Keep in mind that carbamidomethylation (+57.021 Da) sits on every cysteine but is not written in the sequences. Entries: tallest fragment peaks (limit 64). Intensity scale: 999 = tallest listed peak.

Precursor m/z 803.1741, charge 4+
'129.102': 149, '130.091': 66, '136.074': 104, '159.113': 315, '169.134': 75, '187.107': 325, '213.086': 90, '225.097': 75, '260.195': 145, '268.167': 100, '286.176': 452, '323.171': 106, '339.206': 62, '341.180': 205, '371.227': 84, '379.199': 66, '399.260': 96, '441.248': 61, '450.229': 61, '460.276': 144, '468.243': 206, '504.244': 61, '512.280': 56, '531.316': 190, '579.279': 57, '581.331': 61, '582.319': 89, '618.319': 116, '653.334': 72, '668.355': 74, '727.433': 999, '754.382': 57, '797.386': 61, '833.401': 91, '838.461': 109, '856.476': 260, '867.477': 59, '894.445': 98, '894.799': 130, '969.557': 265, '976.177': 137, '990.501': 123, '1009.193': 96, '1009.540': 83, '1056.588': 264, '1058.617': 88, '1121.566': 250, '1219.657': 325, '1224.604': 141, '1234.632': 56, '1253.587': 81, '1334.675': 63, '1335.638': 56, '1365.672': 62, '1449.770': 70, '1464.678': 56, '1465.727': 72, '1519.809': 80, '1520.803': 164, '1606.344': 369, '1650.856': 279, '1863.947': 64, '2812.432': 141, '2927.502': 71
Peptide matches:
1) SVVLMSHLGRPDGVAMPDKYSLEPVAAELK (99%)
PTMs: none; Theoretical neutral mass: 3208.6624 Da; Intensity explained: 62%; Bonds covered: 15 of 29; Species: Sus scrofa; Neutral mass: 3208.667 Da; Order not shown by the fragments: S1-V2, M5-H7, G9-A15, P17-K19, P24-V25, A27-E28, L29-K30
Peak labels:
'129.102': 149 = y1-18, '130.091': 66 = ?, '136.074': 104 = imm Y, '159.113': 315 = a2, '169.134': 75 = ?, '187.107': 325 = b2, '213.086': 90 = internal PD, '225.097': 75 = internal SH, '260.195': 145 = y2, '268.167': 100 = b3-18, '286.176': 452 = b3, '323.171': 106 = ?, '339.206': 62 = ?, '341.180': 205 = internal PDK, '371.227': 84 = y3-18, '379.199': 66 = internal KYS, '399.260': 96 = b4, '441.248': 61 = ?, '450.229': 61 = ?, '460.276': 144 = y4, '468.243': 206 = internal PVAAE, '504.244': 61 = internal PDKY, '512.280': 56 = b5-18, '531.316': 190 = y5, '579.279': 57 = ?, '581.331': 61 = internal PVAAEL, '582.319': 89 = ?, '618.319': 116 = ?, '653.334': 72 = ?, '668.355': 74 = ?, '727.433': 999 = y7, '754.382': 57 = b7, '797.386': 61 = ?, '833.401': 91 = ?, '838.461': 109 = y8-18, '856.476': 260 = y8, '867.477': 59 = b8, '894.445': 98 = ?, '894.799': 130 = ?, '969.557': 265 = y9, '976.177': 137 = ?, '990.501': 123 = ?, '1009.193': 96 = ?, '1009.540': 83 = ?, '1056.588': 264 = y10, '1058.617': 88 = ?, '1121.566': 250 = ?, '1219.657': 325 = y11, '1224.604': 141 = ?, '1234.632': 56 = ?, '1253.587': 81 = ?, '1334.675': 63 = ?, '1335.638': 56 = ?, '1365.672': 62 = ?, '1449.770': 70 = ?, '1464.678': 56 = ?, '1465.727': 72 = ?, '1519.809': 80 = b15, '1520.803': 164 = ?, '1606.344': 369 = ?, '1650.856': 279 = b16, '1863.947': 64 = ?, '2812.432': 141 = ?, '2927.502': 71 = ?

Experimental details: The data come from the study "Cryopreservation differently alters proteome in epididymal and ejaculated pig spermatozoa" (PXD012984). Organism(s): Sus scrofa domesticus. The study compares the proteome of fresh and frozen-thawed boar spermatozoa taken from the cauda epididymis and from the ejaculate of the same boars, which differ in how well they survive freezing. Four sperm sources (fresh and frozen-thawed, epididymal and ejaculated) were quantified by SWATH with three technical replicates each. Sample details: material: spermatozoa. Protease used: trypsin. Spectra from TripleTOF 5600.